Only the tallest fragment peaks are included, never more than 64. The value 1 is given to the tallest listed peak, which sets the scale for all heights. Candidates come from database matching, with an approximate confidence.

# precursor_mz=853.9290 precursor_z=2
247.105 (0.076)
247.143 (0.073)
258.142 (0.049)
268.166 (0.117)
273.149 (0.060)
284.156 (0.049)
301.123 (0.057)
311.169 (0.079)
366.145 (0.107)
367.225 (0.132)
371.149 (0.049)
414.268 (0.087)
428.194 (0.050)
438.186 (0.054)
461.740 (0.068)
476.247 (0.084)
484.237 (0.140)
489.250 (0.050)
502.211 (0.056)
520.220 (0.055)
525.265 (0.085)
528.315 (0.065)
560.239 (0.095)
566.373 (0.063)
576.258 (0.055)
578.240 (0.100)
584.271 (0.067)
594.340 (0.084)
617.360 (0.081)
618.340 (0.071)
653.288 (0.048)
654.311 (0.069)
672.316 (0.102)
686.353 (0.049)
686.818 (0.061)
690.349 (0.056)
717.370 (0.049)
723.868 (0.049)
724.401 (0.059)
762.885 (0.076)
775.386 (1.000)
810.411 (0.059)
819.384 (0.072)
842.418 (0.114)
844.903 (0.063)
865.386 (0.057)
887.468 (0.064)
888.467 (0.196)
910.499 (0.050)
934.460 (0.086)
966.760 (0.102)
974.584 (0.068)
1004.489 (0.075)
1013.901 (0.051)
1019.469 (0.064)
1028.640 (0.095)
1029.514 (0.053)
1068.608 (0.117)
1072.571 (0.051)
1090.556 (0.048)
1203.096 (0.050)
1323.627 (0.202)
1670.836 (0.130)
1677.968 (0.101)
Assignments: 775.386 -> y7; 888.467 -> y8; 672.316 -> b7; 819.384 -> b8; 1029.514 -> b10; 311.169 -> b4-H2O; 654.311 -> b7-H2O; 723.868 -> b14-H2O++; 844.903 -> prec-H2O++; 258.142 -> internal GLS; 268.166 -> internal IPG
Call: AGLSLDDFIPGHLQSH (prob. 80%)
Measured neutral mass: 1705.843 Da

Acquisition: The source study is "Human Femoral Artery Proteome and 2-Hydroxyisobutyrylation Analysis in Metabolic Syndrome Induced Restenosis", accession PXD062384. Taxonomy: Homo sapiens. enzyme=trypsin. Measured on timsTOF Pro. These are deconvoluted peaks, so an ion of higher charge, the precursor included, can appear at its 1+ m/z.